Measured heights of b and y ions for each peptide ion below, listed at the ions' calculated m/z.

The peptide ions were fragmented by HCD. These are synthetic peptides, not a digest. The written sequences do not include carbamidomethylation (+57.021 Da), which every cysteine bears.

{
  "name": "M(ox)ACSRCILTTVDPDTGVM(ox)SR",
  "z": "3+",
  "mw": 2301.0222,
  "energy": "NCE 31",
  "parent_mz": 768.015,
  "peak_list": {"175.119": [8, "y(1)"], "219.080": [10, "b(2)"], "262.151": [4, "y(2)"], "379.110": [4, "b(3)"], "391.641": [14, "b(6)++"], "409.186": [5, "y(3)"], "439.705": [41, "y(8)++"], "448.183": [27, "b(7)++"], "497.219": [7, "y(9)++"], "504.725": [32, "b(8)++"], "508.255": [4, "y(4)"], "546.753": [12, "y(10)++"], "555.249": [11, "b(9)++"], "565.276": [15, "y(5)"], "666.324": [29, "y(6)"], "781.351": [17, "y(7)"], "782.274": [8, "b(6)"], "878.404": [100, "y(8)"], "895.358": [26, "b(7)"], "947.429": [4, "b(17)++"], "993.431": [39, "y(9)"], "1008.442": [25, "b(8)"], "1092.499": [10, "y(10)"], "1109.490": [9, "b(9)"], "1193.547": [11, "y(11)"], "1210.538": [6, "b(10)"], "1294.594": [5, "y(12)"], "1309.606": [5, "b(11)"], "1424.633": [11, "b(12)"]}
}

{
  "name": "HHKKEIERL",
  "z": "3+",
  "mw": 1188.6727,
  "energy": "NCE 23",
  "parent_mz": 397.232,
  "peak_list": {"266.161": [49, "b(4)++"], "275.125": [34, "b(2)"], "330.682": [27, "b(5)++"], "394.237": [21, "y(6)++"], "417.246": [21, "y(3)"], "458.285": [21, "y(7)++"], "526.814": [100, "y(8)++"], "530.330": [46, "y(4)"], "659.372": [54, "y(5)"], "787.467": [21, "y(6)"]}
}

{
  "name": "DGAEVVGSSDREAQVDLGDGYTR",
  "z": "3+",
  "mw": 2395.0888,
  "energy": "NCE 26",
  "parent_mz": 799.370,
  "peak_list": {"173.056": [8, "b(2)"], "175.119": [3, "y(1)"], "244.093": [13, "b(3)"], "373.135": [25, "b(4)"], "472.204": [31, "b(5)"], "496.251": [9, "y(4)"], "571.272": [11, "b(6)"], "668.300": [22, "y(6)"], "701.316": [8, "b(14)++"], "781.384": [26, "y(7)"], "884.908": [17, "y(16)++"], "896.411": [10, "y(8)"], "913.419": [100, "y(17)++"], "962.953": [92, "y(18)++"], "995.479": [7, "y(9)"], "1012.488": [24, "y(19)++"], "1077.009": [8, "y(20)++"]}
}

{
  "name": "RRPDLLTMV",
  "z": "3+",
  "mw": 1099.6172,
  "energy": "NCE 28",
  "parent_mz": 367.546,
  "peak_list": {"118.086": [56, "y(1)"], "263.148": [95, "b(4)++"], "319.690": [27, "b(5)++"], "376.232": [63, "b(6)++"], "426.756": [100, "b(7)++"], "492.276": [21, "b(8)++"]}
}

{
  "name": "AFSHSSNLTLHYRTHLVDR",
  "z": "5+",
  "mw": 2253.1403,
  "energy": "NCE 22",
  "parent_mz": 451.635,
  "peak_list": {"175.119": [11, "y(1)"], "219.113": [50, "b(2)"], "389.214": [9, "y(3)"], "399.548": [34, "y(9)+++"], "437.242": [51, "y(10)+++"], "470.925": [90, "y(11)+++"], "505.588": [11, "b(13)+++"], "508.620": [45, "y(12)+++"], "530.288": [43, "y(8)++"], "575.645": [22, "y(14)+++"], "598.818": [69, "y(9)++"], "604.655": [100, "y(15)+++"], "650.342": [12, "y(16)+++"], "655.360": [41, "y(10)++"], "705.884": [30, "y(11)++"], "731.311": [12, "b(7)"]}
}

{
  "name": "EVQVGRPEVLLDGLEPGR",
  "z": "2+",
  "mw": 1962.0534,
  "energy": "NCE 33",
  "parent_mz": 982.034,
  "peak_list": {"175.119": [16, "y(1)"], "229.118": [3, "b(2)"], "329.193": [67, "y(3)"], "357.177": [14, "b(3)"], "628.341": [100, "y(6)"], "669.368": [13, "b(6)"], "743.368": [4, "y(7)"], "754.415": [4, "y(14)++"], "856.452": [5, "y(8)"], "895.463": [9, "b(8)"], "917.513": [27, "y(17)++"], "969.536": [5, "y(9)"], "994.532": [4, "b(9)"], "1068.605": [9, "y(10)"], "1107.616": [4, "b(10)"], "1294.700": [35, "y(12)"], "1335.727": [93, "b(12)"], "1392.748": [5, "b(13)"], "1505.832": [6, "b(14)"], "1606.891": [12, "y(15)"], "1634.875": [38, "b(15)"], "1788.949": [3, "b(17)"]}
}

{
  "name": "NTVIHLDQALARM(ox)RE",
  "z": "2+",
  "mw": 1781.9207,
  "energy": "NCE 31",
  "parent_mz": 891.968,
  "peak_list": {"216.098": [15, "b(2)"], "315.166": [23, "b(3)"], "428.250": [12, "b(4)"], "495.761": [10, "y(8)++"], "565.309": [13, "b(5)"], "793.420": [100, "b(7)"], "818.441": [20, "b(14)++"], "990.515": [43, "y(8)"], "992.516": [9, "b(9)"]}
}

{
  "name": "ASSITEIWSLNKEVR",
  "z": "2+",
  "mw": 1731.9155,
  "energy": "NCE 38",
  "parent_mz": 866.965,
  "peak_list": {"159.076": [5, "b(2)"], "175.119": [24, "y(1)"], "246.108": [11, "b(3)"], "274.187": [39, "y(2)"], "359.193": [3, "b(4)"], "403.230": [7, "y(3)"], "423.246": [1, "y(7)++"], "460.240": [6, "b(5)"], "516.285": [5, "y(8)++"], "531.325": [9, "y(4)"], "572.827": [3, "y(9)++"], "589.283": [5, "b(6)"], "645.368": [14, "y(5)"], "702.367": [1, "b(7)"], "730.375": [1, "b(13)++"], "758.452": [17, "y(6)"], "845.484": [59, "y(7)"], "1031.563": [100, "y(8)"], "1144.647": [41, "y(9)"], "1273.690": [27, "y(10)"], "1330.700": [4, "b(12)"], "1374.738": [41, "y(11)"], "1487.822": [2, "y(12)"], "1574.854": [2, "y(13)"]}
}

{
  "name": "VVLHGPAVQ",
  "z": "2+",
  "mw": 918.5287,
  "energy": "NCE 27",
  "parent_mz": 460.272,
  "peak_list": {"147.076": [100, "y(1)"], "199.144": [7, "b(2)"], "246.145": [14, "y(2)"], "312.228": [1, "b(3)"], "317.182": [1, "y(3)"], "337.703": [3, "b(7)++"], "361.203": [1, "y(7)++"], "387.237": [2, "b(8)++"], "410.737": [1, "y(8)++"], "414.235": [1, "y(4)"], "449.287": [13, "b(4)"], "471.256": [4, "y(5)"], "506.309": [12, "b(5)"], "603.361": [1, "b(6)"], "608.315": [2, "y(6)"], "674.398": [55, "b(7)"], "721.399": [17, "y(7)"], "773.467": [64, "b(8)"], "820.468": [4, "y(8)"]}
}

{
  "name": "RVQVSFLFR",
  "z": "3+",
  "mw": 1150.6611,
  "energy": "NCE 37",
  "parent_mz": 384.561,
  "peak_list": {"175.119": [67, "y(1)"], "192.621": [6, "b(3)++"], "256.177": [42, "b(2)"], "322.187": [30, "y(2)"], "384.235": [100, "b(3)"], "435.271": [44, "y(3)"], "483.304": [19, "b(4)"], "570.336": [8, "b(5)"], "582.340": [31, "y(4)"], "669.372": [22, "y(5)"]}
}

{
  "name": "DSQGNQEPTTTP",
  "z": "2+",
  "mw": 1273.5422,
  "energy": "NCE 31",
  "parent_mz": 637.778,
  "peak_list": {"116.071": [100, "y(1)"], "203.066": [5, "b(2)"], "217.118": [34, "y(2)"], "331.125": [4, "b(3)"], "388.146": [6, "b(4)"], "502.189": [6, "b(5)"], "516.266": [11, "y(5)"], "630.248": [11, "b(6)"], "759.290": [24, "b(7)"], "957.391": [4, "b(9)"], "1159.486": [4, "b(11)"]}
}

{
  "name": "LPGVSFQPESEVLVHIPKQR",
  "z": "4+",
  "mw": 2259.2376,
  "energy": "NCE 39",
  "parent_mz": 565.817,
  "peak_list": {"175.119": [65, "y(1)"], "211.144": [30, "b(2)"], "268.166": [25, "b(3)"], "303.178": [11, "y(2)"], "367.234": [11, "b(4)"], "389.738": [12, "y(6)++"], "439.272": [8, "y(7)++"], "454.266": [18, "b(5)"], "495.814": [8, "y(8)++"], "528.325": [100, "y(4)"], "545.348": [9, "y(9)++"], "601.334": [19, "b(6)"], "641.409": [29, "y(5)"], "653.385": [27, "y(11)++"], "717.907": [9, "y(12)++"], "729.393": [18, "b(7)"], "766.433": [15, "y(13)++"], "778.468": [44, "y(6)"], "877.537": [17, "y(7)"], "990.621": [12, "y(8)"]}
}

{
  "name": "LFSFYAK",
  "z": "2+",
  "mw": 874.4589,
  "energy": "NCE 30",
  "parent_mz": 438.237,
  "peak_list": {"147.113": [13, "y(1)"], "218.150": [32, "y(2)"], "261.160": [15, "b(2)"], "381.213": [31, "y(3)"], "528.282": [11, "y(4)"], "615.314": [100, "y(5)"], "762.382": [50, "y(6)"]}
}